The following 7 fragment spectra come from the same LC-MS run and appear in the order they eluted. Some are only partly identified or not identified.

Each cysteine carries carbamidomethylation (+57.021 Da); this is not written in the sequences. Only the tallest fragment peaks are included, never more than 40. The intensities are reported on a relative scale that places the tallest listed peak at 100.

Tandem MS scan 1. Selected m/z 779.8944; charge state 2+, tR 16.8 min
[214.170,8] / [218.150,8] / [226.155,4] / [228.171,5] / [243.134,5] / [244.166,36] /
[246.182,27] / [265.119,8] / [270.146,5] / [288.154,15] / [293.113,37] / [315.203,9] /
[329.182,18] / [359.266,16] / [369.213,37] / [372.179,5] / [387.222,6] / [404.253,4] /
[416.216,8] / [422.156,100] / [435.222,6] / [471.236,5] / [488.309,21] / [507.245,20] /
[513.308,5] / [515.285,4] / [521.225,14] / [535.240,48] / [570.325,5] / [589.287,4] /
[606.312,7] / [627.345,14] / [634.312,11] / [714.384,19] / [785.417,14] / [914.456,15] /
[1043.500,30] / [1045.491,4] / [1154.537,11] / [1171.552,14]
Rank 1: VSK(lac)QEEASGGPTAPK isolated at M+1 (confidence 90%)
Modified residues: lactylation on K3; Molecular formula: C65H108N18O26
Peak annotations: y(2)-H2O = 226.16 | y(2) = 244.17 | int PTA = 270.15 | y(3) = 315.20 | b(3)-H2O = 369.21 | b(3) = 387.22 | int SK(lac)Q = 416.22 | y(5) = 513.31 | b(4) = 515.29 | y(6) = 570.33 | y(7) = 627.35 | y(8) = 714.38 | y(9) = 785.42 | y(10) = 914.46 | y(11) = 1043.50 | b(10) = 1045.49 | y(12)-NH3 = 1154.54 | y(12) = 1171.55

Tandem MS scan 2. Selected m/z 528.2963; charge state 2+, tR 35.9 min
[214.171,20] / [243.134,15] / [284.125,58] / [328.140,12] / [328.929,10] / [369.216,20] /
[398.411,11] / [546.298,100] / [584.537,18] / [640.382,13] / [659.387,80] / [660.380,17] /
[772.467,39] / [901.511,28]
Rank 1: GPELLGK(lac)NR (confidence 85%)
Modified residues: lactylation on K7; Molecular formula: C45H78N14O15
Peak annotations: int EL = 243.13 | b(3) = 284.13 | y(4) = 546.30 | y(5) = 659.39 | y(6) = 772.47 | y(7) = 901.51

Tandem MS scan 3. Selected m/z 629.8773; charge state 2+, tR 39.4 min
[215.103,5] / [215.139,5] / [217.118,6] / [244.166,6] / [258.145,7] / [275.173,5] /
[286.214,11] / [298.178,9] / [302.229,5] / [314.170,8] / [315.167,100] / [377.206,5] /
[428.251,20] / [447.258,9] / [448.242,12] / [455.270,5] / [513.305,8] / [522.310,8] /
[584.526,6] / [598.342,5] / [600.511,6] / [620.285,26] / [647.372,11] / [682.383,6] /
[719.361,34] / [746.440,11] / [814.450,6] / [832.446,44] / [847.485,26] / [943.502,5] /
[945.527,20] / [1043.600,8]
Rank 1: ITPVTVK(lac)AQTK isolated at M+1 (confidence 75%)
Peak annotations: b(2) = 215.14 | y(4) = 447.26 | y(9)-H2O^2+ = 513.31 | y(9)^2+ = 522.31 | y(5) = 647.37 | y(6) = 746.44 | y(7) = 847.49 | y(9) = 1043.60

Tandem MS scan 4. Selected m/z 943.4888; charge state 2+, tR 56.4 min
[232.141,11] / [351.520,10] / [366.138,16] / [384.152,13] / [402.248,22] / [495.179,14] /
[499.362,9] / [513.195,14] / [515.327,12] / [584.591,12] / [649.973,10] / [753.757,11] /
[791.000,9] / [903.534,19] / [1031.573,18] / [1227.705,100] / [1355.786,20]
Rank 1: EGNTEQPVQTSK(lac)IGLGR (confidence 40%)
Peak annotations: y(2) = 232.14 | b(4)-H2O = 384.15 | y(4) = 402.25 | b(5)-H2O = 513.20 | y(5) = 515.33 | y(8) = 903.53 | y(9) = 1031.57 | y(11) = 1227.71 | y(12) = 1355.79

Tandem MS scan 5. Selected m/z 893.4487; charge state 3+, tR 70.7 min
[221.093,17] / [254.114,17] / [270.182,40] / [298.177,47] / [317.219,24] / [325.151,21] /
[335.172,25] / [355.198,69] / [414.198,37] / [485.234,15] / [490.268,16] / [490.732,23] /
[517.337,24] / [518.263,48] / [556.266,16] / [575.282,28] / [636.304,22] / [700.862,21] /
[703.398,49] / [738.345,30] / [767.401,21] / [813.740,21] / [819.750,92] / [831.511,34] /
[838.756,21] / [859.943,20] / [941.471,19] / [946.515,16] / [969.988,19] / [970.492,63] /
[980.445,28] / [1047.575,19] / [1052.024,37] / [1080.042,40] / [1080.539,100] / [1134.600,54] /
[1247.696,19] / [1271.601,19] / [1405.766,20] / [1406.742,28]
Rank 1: YGPK(lac)GYGYGQGAGTLSTDKGESLGIK isolated at M+2 (confidence 90%)
Modified residues: lactylation on K4; Molecular formula: C118H182N30O41
Peak annotations: b(2) = 221.09 | y(3) = 317.22 | int GPK(lac) = 355.20 | a(4) = 490.27 | y(5) = 517.34 | b(4) = 518.26 | b(5) = 575.28 | y(7) = 703.40 | b(6) = 738.35 | y(16)^2+ = 767.40 | y(18)^2+ = 859.94 | y(19)^2+ = 941.47 | y(9) = 946.52 | y(20)^2+ = 969.99 | y(20)^2+ 13C = 970.49 | y(10) = 1047.58 | y(22)^2+ = 1080.04 | y(22)^2+ 13C = 1080.54 | y(11) = 1134.60 | y(12) = 1247.70 | y(14) = 1405.77

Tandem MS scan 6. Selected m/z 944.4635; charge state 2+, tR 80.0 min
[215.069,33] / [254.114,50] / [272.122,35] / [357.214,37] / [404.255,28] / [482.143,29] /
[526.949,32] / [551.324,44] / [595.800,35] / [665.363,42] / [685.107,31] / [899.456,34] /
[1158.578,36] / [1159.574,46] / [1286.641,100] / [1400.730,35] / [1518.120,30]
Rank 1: TDPSSLGATSASFNFGK(lac)K isolated at M+1 (confidence 40%)
Peak annotations: int PSS-H2O = 254.11 | int PSS = 272.12 | y(3) = 404.26 | y(4) = 551.32 | y(5) = 665.36 | y(7) = 899.46 | y(10) = 1158.58 | y(10) 13C = 1159.57 | y(12) = 1286.64

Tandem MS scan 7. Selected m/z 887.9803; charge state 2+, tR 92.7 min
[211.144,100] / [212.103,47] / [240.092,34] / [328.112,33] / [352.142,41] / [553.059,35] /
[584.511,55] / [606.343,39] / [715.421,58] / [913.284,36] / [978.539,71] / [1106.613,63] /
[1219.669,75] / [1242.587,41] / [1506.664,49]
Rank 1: DTEPLIQTAK(lac)TTLGSK (confidence 35%)
Peak annotations: int PL = 211.14 | b(3)-H2O = 328.11 | y(6) = 606.34 | y(13)^2+ = 715.42 | y(9) = 978.54 | y(10) = 1106.61 | y(11) = 1219.67

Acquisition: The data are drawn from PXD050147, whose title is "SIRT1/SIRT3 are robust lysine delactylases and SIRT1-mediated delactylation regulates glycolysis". Source organism: Homo sapiens. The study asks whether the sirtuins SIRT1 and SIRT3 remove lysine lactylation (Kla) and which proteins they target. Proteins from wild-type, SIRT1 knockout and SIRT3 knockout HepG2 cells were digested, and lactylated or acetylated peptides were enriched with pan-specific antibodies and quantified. HepG2 cell lysates were digested in solution with trypsin. Peptides were enriched with pan anti-Kla or pan anti-Kac antibody beads in NETN buffer, eluted with 0.1% TFA, and analysed label-free on a Q Exactive HF. Sample conditions: strain: HepG2; material: cells; health: hepatoblastoma; genotype: SIRT1 knockout; extract: lysine lactylation peptide enrichment (pan anti-Kla). Proteolysis: trypsin. Recorded with HCD fragmentation (instrument: Q Exactive HF).